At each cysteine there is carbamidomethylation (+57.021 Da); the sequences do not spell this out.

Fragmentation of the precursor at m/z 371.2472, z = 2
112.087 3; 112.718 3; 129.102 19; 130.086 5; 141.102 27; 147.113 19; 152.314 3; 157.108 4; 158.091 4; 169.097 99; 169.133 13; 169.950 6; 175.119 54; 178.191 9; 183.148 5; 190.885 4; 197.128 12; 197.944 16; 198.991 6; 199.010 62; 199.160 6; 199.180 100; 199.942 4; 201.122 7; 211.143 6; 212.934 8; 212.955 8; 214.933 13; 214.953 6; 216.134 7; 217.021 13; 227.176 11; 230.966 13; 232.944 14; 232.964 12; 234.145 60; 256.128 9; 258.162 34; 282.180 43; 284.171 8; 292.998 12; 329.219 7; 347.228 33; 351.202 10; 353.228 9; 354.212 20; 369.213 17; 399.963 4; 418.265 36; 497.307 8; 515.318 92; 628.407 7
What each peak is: 147.113 -> y1+ | 234.145 -> y2+ | 347.228 -> y3+ | 418.265 -> y4+ | 515.318 -> y5+ | 258.162 -> y5++ | 628.407 -> y6+ | 227.176 -> b2+ | 129.102 -> y1-H2O+ | 130.086 -> y1-NH3+ | 216.134 -> y2-H2O+ | 329.219 -> y3-H2O+ | 201.122 -> y4-NH3++ | 497.307 -> y5-H2O+ | 199.180 -> a2+ | 141.102 -> int. PA-CO | 169.097 -> int. PA | 183.148 -> int. LP-CO | 211.143 -> int. LP | 282.180 -> int. LPA | 369.213 -> int. PAIS
Peptide call: LLPAISK
Conf.: 0.65
Other candidates: ILPALSK (confidence 0.15); IIPALSK (confidence 0.15)
The sequence fits with Ile and with Leu.
Measured neutral mass: 740.480 Da

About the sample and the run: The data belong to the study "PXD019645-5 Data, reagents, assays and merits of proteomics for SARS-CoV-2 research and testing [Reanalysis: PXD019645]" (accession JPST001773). The digest was prepared with trypsin. Note that the instrument was Orbitrap Fusion Lumos.